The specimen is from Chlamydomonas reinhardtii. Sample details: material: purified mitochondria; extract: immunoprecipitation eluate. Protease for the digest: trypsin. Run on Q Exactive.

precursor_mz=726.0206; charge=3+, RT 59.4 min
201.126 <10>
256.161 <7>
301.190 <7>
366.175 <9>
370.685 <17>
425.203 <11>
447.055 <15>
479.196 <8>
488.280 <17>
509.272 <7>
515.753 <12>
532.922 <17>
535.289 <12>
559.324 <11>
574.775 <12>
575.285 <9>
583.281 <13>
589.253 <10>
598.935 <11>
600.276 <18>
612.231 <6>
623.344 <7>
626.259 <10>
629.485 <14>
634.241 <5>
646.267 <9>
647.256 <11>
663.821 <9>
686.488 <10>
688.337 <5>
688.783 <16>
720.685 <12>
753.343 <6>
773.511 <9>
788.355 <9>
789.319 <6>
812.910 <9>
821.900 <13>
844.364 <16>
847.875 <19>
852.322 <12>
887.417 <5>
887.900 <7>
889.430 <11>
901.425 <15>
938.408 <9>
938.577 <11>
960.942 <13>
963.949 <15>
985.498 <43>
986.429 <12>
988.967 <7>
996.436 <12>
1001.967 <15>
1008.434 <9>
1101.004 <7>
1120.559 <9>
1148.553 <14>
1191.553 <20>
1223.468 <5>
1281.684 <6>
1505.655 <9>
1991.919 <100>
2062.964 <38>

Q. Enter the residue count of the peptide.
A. 19 residues.

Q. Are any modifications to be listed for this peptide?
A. No modifications to list.

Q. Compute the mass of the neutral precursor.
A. With 1.00728 as the proton mass, (m/z − 1.00728) × 3 = 2175.040 Da.

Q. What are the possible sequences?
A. LAAFMEEHVYPAEEALEAR
Confidence: 99%

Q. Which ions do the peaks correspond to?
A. 488.280 [y(4)]; 559.324 [y(5)]; 985.498 [y(9)]; 1148.553 [y(10)]; 574.775 [y(10)^2+]; 821.900 [y(14)^2+]; 887.417 [y(15)^2+]; 960.942 [y(16)^2+]; 1991.919 [y(17)]; 2062.964 [y(18)]; 256.161 [b(3)]; 1191.553 [b(10)]; 901.425 [b(16)^2+]; 366.175 [internal EHV]; 479.196 [internal AFME]

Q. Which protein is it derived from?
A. Acyl-CoA dehydrogenase (CHLRE_16g675850v5, A0A2K3CVE5), residues 502 to 520.

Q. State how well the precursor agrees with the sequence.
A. The error is +4.3 ppm, given a calculated m/z of 726.0175.

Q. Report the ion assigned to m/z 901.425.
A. The identity of the m/z 901.425 peak is b(16)^2+: the first 16 residues (LAAFMEEHVYPAEEAL), charge 2+.